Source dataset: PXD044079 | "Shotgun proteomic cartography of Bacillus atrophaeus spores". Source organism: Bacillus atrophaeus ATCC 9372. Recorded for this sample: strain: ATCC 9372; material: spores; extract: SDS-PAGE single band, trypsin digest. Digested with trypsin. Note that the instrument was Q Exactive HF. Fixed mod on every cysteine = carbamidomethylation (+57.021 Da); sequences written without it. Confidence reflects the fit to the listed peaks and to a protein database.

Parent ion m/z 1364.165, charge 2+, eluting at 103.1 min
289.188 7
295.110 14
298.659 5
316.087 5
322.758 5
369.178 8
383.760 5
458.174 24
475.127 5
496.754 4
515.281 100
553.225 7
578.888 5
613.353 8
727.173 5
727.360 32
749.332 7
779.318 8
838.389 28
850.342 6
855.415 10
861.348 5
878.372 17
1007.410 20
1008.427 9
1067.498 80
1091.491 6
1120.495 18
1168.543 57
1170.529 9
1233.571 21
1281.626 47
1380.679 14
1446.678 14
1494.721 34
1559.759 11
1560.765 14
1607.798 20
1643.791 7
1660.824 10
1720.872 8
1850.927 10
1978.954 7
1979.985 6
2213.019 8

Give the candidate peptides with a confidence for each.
{"MYYYKEELINVITPDQPDPEAAK": 0.99}

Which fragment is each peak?
289.188 (y3), 295.110 (b2), 369.178 (internal PEAA), 458.174 (b3), 515.281 (y5), 553.225 (internal PDQPD), 727.360 (y7), 749.332 (b5), 838.389 (y8-NH3), 855.415 (y8), 861.348 (b6-NH3), 878.372 (b6), 1007.410 (b7), 1067.498 (y10), 1120.495 (b8), 1168.543 (y11), 1233.571 (b9), 1281.626 (y12), 1380.679 (y13), 1446.678 (b11), 1494.721 (y14), 1559.759 (b12), 1560.765 (b12 isotope), 1607.798 (y15), 1643.791 (b13-NH3), 1660.824 (b13), 2213.019 (b18)